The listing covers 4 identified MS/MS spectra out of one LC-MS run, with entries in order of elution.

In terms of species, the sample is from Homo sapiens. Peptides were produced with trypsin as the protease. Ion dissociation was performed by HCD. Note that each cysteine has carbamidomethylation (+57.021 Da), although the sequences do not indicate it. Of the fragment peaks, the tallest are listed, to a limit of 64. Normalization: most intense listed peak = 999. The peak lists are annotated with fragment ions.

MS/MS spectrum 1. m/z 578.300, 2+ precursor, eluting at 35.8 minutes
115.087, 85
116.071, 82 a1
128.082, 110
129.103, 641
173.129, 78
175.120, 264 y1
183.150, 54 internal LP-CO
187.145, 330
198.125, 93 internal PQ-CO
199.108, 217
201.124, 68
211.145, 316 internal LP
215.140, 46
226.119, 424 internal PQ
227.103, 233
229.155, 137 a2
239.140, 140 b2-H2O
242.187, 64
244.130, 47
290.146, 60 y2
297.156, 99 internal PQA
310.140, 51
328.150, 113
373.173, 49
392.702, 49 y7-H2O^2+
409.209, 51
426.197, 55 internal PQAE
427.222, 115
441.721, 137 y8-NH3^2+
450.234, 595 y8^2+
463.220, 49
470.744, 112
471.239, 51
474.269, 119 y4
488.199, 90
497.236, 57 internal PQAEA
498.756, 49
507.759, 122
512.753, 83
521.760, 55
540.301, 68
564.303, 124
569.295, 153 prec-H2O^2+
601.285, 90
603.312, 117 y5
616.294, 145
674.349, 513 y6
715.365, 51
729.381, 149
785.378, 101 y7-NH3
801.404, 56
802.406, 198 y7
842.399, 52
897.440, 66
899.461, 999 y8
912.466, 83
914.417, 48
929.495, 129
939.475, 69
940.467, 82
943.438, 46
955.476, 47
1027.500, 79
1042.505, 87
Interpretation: [Acetyl]-TLPQAEALDR, 90%
Backbone bonds with an ion: 7 of 9; Protein match: GTP:AMP phosphotransferase AK3, mitochondrial (AK3, Q9UIJ7)

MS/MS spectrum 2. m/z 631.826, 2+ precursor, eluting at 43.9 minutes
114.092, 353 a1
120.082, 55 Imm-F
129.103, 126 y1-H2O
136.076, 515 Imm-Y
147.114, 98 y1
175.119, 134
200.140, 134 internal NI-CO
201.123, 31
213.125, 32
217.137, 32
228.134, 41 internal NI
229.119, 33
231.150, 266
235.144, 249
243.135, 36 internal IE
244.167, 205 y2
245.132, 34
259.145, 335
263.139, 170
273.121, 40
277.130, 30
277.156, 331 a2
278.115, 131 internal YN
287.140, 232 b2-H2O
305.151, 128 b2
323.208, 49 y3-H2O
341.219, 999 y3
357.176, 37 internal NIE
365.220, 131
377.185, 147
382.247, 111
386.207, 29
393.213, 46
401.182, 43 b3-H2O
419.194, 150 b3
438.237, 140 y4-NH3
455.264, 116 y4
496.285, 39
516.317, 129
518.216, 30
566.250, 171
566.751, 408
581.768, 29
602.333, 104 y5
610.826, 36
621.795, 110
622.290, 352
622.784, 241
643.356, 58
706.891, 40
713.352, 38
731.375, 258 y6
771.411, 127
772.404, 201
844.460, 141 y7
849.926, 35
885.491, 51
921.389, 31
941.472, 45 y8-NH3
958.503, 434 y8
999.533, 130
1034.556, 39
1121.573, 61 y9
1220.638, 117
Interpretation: [Acetyl]-VYNIEFNPPK, 99%
Backbone bonds with an ion: 9 of 9; Protein match: GTP:AMP phosphotransferase AK3, mitochondrial (AK3, Q9UIJ7)

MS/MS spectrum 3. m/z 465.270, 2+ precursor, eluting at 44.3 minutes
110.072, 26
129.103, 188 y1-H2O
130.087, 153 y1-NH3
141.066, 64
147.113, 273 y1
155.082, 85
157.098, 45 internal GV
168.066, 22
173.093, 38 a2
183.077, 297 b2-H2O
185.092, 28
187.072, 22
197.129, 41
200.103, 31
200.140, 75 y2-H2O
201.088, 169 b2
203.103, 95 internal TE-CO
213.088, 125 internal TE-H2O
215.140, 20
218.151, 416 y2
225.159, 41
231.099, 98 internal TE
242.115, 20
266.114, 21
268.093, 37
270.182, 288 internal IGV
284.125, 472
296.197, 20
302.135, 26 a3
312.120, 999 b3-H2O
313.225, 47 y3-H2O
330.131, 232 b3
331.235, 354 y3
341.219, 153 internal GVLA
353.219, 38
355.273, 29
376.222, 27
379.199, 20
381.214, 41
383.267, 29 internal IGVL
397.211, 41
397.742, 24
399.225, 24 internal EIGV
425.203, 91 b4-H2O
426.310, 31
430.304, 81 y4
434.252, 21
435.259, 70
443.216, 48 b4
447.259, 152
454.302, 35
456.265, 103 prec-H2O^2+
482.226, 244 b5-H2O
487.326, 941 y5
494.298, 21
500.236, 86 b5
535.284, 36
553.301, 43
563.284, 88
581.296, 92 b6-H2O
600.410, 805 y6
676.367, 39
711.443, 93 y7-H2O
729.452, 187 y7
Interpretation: [Acetyl]-GTEIGVLAK, 99%
Backbone bonds with an ion: 7 of 8; Protein match: GTP:AMP phosphotransferase AK3, mitochondrial (AK3, Q9UIJ7)

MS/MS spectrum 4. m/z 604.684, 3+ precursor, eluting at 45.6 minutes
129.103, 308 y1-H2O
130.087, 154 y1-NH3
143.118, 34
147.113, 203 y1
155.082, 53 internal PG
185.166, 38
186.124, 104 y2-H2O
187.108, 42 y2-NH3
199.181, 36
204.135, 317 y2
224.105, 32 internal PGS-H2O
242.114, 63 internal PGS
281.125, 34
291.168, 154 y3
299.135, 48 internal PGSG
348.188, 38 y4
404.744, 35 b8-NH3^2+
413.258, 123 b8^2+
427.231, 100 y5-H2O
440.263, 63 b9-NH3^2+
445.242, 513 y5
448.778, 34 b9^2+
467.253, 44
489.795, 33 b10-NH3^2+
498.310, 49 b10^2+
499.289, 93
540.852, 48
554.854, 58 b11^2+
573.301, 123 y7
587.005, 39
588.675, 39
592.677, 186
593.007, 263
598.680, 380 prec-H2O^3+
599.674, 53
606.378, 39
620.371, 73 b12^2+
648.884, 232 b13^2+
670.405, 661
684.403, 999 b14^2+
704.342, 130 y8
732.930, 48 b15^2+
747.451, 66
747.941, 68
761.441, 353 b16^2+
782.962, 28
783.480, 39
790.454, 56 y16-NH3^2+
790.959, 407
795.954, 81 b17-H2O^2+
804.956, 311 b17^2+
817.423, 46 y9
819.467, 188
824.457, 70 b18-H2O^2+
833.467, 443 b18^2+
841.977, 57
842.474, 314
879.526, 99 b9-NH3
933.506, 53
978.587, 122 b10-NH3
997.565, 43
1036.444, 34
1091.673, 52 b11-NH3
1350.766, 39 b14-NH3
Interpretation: GASARLLRAVIMGAPGSGK, 99%
Backbone bonds with an ion: 11 of 18; Protein match: GTP:AMP phosphotransferase AK3, mitochondrial (AK3, Q9UIJ7)